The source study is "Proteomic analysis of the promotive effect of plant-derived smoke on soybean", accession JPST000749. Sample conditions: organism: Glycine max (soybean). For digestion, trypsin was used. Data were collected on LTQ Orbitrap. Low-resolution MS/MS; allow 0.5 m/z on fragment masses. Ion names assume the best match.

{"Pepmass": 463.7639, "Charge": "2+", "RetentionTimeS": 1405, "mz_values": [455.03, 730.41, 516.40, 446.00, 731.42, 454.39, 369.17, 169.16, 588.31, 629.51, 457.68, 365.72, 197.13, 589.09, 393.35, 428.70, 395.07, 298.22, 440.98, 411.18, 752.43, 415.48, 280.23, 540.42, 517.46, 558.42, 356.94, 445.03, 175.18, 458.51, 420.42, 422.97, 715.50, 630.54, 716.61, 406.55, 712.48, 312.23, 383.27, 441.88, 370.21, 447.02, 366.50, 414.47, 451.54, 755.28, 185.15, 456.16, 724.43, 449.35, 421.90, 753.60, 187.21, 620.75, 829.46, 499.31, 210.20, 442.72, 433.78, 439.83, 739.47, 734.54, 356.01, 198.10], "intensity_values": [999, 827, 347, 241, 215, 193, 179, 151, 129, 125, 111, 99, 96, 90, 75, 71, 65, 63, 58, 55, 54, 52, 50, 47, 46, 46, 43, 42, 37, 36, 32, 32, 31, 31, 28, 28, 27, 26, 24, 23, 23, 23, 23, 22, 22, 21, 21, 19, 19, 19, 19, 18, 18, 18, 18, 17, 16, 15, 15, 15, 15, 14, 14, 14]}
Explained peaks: [(175.18, "y_1 +R"), (312.23, "y_2 +H"), (369.17, "y_3 +G"), (516.40, "y_4 +F"), (629.51, "y_5 +I"), (730.41, "y_6 +T"), (365.72, "y_6++"), (197.13, "b_2 +PV"), (298.22, "b_3 +T"), (411.18, "b_4 +I"), (558.42, "b_5 +F"), (752.43, "b_7 +GH"), (712.48, "y_6-H2O"), (280.23, "b_3-H2O"), (393.35, "b_4-H2O"), (540.42, "b_5-H2O"), (169.16, "a_2"), (383.27, "a_4"), (455.03, "precursor-H2O++"), (370.21, "y_3 13C"), (517.46, "y_4 13C"), (630.54, "y_5 13C"), (731.42, "y_6 13C"), (753.60, "b_7 13C")]
Putative IDs:
1. PVTIFGHR (0.99)
Monoisotopic mass: 925.5134 Da; Mass error: -0.1 ppm; Explained intensity: 68%; Bond coverage: 6 of 7; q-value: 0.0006